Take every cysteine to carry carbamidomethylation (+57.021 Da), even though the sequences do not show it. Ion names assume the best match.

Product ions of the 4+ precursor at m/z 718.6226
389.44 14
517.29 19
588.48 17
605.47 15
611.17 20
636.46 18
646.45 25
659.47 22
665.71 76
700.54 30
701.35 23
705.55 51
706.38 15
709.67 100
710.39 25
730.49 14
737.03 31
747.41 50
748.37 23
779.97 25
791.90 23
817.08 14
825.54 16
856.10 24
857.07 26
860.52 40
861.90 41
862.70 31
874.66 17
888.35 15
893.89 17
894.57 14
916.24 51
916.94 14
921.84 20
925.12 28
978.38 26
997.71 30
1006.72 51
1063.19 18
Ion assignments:
389.44 y3
517.29 y4
646.45 y5
747.41 y6
860.52 y7
588.48 b10++
709.67 b12++
817.08 b14++
874.66 b15++
925.12 b16++
1006.72 b17++
1063.19 b18++
730.49 y6-NH3
700.54 b12-H2O++
916.24 b16-H2O++
997.71 b17-H2O++
748.37 y6 M+1
Best match: QNILLHLDEVLENTDTYITEQTLR (90%)
Modified residues: none
Mass error: -1.7 ppm
Matched intensity: 48%
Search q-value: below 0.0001
Stretches of unproven order: Q1-V10, L11-E12, N13-T14, T22-R24

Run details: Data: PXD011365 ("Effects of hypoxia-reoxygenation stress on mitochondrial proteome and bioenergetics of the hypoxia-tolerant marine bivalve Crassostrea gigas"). Sample organism: Magallana gigas. The sample: material: gill mitochondria; extract: phosphoprotein-enriched mitochondrial proteins. Cleavage enzyme: trypsin. Fragment tolerance: 0.5 m/z.